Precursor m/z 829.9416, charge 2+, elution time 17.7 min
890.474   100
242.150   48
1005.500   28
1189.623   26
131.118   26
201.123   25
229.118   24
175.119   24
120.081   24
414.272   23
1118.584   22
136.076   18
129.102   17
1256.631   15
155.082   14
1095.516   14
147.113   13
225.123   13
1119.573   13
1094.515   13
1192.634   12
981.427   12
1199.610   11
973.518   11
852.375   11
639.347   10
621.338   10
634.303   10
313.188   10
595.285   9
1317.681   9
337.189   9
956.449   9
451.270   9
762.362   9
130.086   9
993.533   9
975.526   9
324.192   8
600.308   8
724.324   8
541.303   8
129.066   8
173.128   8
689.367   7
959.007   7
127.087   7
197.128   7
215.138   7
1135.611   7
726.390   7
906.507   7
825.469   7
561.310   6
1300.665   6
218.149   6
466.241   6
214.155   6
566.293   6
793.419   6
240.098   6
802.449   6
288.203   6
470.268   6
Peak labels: 136.08 imm. Y, 175.12 y1, 201.12 a2, 229.12 b2, 288.20 y2, 313.19 int LQA, 324.19 b3-H2O, 451.27 y3, 541.30 b5, 566.29 y4, 793.42 y6, 890.47 y7, 1005.50 y8, 1118.58 y9, 1189.62 y10, 1300.67 y11-NH3, 1317.68 y11
Sequence: EVLQALDPQVDYLR (confident, 99%)
Mods: none
Elemental formula: C74H119N19O24
Calculated mass: 1657.8675 Da
Mass error: +0.7 ppm
Explained intensity: 39%
Bonds covered: 11 of 13
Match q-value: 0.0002
Measured neutral mass: 1657.869 Da
Another precursor seems to contribute: LQQLFNHTM[Oxidation]FILEQEEYQR/3 at m/z 828.41, with 242.15 b2, 466.24 y3, 595.29 y4, 724.32 y5, 981.43 y7, 1094.52 y8

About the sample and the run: Conditions of this sample: strain: H9c2. Proteolysis: trypsin. How were the ions fragmented? By HCD.